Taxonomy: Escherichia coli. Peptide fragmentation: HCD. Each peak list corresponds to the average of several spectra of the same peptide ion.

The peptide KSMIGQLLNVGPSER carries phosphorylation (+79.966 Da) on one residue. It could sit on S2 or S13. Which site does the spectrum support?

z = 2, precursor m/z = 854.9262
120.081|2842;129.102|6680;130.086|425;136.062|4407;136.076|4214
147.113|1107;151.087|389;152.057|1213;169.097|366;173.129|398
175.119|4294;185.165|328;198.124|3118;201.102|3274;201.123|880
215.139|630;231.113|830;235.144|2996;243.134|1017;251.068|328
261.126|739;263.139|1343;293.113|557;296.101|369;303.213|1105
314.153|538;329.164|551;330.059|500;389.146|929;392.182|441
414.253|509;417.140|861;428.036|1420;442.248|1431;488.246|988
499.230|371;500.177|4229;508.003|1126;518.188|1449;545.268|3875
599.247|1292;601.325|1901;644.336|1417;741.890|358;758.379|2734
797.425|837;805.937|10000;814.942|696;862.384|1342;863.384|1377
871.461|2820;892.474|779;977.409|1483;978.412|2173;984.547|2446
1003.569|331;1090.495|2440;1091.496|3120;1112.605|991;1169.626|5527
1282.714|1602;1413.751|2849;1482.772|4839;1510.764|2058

There is a fit between y5 at 545.268, y11 at 1169.626 and y13 at 1413.751 and S2, and none between y5 at 545.268, y11 at 1169.626 and y13 at 1413.751 and S13. The site is S2, and the peptide is written KS[Phospho]MIGQLLNVGPSER.

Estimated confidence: 99%
Fragment ions:
  175.119 y1
  198.124 b2-98
  296.101 b2
  329.164 b3-98
  442.248 b4-98
  488.246 y4
  545.268 y5
  644.336 y6
  741.890 y14-98(2+)
  758.379 y7
  805.937 parent-98(2+)
  871.461 y8
  984.547 y9
  1112.605 y10
  1169.626 y11
  1282.714 y12
  1413.751 y13
  1482.772 y14-98